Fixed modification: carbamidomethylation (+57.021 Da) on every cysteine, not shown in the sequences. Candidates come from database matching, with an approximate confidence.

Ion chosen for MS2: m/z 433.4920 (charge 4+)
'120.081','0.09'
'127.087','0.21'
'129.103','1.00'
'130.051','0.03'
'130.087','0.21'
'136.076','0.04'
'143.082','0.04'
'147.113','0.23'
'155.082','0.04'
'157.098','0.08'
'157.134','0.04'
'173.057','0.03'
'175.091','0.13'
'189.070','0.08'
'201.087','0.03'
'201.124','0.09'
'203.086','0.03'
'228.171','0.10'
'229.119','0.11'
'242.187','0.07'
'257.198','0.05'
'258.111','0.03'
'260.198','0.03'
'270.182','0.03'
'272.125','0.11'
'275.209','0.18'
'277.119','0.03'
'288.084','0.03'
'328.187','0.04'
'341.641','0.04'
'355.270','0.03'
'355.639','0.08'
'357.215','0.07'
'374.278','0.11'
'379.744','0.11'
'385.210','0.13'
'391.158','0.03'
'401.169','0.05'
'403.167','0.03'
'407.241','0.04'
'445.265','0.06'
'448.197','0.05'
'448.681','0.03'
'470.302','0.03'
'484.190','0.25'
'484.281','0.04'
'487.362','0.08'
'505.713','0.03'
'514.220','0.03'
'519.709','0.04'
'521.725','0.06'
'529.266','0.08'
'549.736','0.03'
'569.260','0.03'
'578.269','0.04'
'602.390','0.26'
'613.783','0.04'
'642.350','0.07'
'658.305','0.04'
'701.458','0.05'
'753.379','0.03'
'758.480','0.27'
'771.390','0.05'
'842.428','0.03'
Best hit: LKLDGDEAMGVDIVKK [99%]
Modifications: none
Error: +6.0 ppm
Intensity explained: 60%
Observed mass: 1729.939 Da
Explained peaks: 129.103 [y1-H2O], 758.480 [y7], 602.390 [y5], 147.113 [y1], 130.087 [y1-NH3], 275.209 [y2], 385.210 [int GVDI], 374.278 [y3], 272.125 [int GVD], 379.744 [y7++], 487.362 [y4], 242.187 [b2], 642.350 [b6], 357.215 [int KLD], 445.265 [y8++], 771.390 [b7], 701.458 [y6], 401.169 [int LDGD], 257.198 [y2-H2O], 328.187 [int VDI], 753.379 [b7-H2O], 288.084 [int DGD], 470.302 [b4], 842.428 [b8], 403.167 [int MGVD], 355.270 [b3]

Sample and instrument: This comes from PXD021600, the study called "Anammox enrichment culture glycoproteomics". The study covers Candidatus Kuenenia stuttgartensis and Candidatus Brocadia sapporoensis. Sample details: material: enrichment culture biomass. Peptides were produced with trypsin as the protease. The peptide ions were fragmented by HCD; the mass spectrometer was Q Exactive.